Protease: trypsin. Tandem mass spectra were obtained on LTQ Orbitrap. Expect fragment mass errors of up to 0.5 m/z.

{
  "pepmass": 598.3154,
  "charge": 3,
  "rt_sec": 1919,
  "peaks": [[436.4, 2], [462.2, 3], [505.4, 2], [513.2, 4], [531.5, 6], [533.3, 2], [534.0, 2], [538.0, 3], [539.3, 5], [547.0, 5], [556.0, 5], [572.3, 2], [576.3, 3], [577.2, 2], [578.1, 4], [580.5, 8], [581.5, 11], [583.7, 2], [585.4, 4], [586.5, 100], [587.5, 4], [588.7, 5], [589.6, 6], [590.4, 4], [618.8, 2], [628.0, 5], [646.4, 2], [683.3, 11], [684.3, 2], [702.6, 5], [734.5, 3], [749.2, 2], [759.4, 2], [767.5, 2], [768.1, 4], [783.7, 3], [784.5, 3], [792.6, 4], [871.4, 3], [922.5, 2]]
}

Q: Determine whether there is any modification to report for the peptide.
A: Yes. Modification entry: a heavy SILAC label on K18.

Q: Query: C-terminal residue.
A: K, that is, lysine.

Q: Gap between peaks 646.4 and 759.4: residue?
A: A gap of 113.0 fits leucine or isoleucine (L/I), residue mass 113.1.

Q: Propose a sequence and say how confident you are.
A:
* IPAHQVLYSTSGGNASGK(+6.02): firm

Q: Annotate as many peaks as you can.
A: 539.3 = y_6+ | 556.0 = b_10++ | 628.0 = b_12++ | 646.4 = b_6+ | 683.3 = y_8+ | 684.3 = y_8+ iso1 | 759.4 = b_7+ | 871.4 = y_10+

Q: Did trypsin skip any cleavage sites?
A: No.